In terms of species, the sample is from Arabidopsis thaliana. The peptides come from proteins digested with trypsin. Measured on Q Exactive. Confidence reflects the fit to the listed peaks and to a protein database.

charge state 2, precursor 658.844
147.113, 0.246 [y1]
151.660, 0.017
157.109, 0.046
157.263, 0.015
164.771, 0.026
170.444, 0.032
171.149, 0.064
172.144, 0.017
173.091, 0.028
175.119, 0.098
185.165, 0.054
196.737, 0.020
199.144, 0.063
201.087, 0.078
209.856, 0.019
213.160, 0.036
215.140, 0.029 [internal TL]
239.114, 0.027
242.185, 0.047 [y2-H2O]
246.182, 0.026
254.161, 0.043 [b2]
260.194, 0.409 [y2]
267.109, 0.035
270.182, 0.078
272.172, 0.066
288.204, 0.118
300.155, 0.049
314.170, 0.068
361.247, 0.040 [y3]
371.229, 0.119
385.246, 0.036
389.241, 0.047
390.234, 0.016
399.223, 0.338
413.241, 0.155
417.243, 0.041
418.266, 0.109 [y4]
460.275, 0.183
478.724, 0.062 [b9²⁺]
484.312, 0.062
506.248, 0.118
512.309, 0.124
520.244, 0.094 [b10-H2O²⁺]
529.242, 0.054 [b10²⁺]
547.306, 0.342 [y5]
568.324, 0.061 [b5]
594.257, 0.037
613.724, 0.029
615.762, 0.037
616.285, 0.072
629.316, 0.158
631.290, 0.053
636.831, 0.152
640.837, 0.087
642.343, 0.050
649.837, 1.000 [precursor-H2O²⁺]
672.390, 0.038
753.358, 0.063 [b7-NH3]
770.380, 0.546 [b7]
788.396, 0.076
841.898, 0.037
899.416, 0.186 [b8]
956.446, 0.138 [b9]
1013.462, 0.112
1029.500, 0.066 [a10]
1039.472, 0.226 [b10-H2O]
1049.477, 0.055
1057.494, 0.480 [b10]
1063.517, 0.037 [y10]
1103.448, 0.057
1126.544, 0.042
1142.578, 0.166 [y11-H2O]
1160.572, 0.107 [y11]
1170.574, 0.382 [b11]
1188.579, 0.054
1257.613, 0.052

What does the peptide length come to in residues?
Number of residues: 12.

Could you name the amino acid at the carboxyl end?
The residue is lysine (K).

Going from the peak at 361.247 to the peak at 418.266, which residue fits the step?
The two peaks differ by 57.019; this matches glycine (G), residue mass 57.021.

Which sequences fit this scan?
RPTNVSDEGTLK [99%]

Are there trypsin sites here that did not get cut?
No.

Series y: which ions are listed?
y1, y2, y3, y4, y5, y10 and y11.

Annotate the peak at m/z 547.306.
The signal at m/z 547.306 is annotated y5: the last 5 residues (EGTLK), charge 1+.